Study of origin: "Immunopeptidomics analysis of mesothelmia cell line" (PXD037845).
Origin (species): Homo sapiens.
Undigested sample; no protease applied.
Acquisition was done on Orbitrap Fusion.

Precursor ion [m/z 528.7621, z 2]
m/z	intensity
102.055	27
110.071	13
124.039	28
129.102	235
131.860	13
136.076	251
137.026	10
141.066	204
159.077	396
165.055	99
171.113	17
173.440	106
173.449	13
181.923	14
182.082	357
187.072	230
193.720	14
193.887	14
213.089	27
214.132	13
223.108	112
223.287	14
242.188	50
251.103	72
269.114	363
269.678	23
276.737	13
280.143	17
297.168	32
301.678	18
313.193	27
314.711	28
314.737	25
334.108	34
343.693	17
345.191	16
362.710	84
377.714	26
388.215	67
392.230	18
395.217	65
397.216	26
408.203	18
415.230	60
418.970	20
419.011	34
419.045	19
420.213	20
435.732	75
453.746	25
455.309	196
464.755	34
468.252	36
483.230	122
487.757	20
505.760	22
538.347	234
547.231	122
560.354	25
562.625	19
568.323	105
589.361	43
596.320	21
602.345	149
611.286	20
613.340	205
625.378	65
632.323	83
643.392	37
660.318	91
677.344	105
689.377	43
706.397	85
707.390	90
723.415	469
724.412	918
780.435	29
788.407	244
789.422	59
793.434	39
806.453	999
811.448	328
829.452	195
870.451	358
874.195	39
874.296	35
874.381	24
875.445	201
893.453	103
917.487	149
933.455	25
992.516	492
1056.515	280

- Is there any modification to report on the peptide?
  Yes, report oxidation on M3.

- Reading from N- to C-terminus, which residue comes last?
  Tyrosine [Y].

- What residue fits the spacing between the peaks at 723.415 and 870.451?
  The spacing comes out at 147.036. That corresponds to methionine (M) with oxidation, residue mass 147.035.

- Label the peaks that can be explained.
  102.055 E immonium; 136.076 Y immonium; 159.077 a2+; 182.082 y1+; 187.072 b2+; 251.103 y2-H2O+; 269.114 y2+; 334.108 b3+; 435.732 y7++; 455.309 internal-GRLK; 483.230 b5-CH4SO+; 547.231 b5+; 596.320 b6-CH4SO+; 632.323 a6+; 660.318 b6+; 706.397 y6-NH3+; 723.415 y6+; 724.412 b7-CH4SO+; 788.407 b7+; 806.453 y7-CH4SO+; 811.448 b8-CH4SO+; 870.451 y7+; 875.445 b8+; 1056.515 parent+

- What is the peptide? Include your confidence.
  #1 GEM[+15.9949]GRLKSY [99%]

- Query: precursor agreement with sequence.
  Using the theoretical m/z of 528.7608, one obtains an error of +2.5 ppm.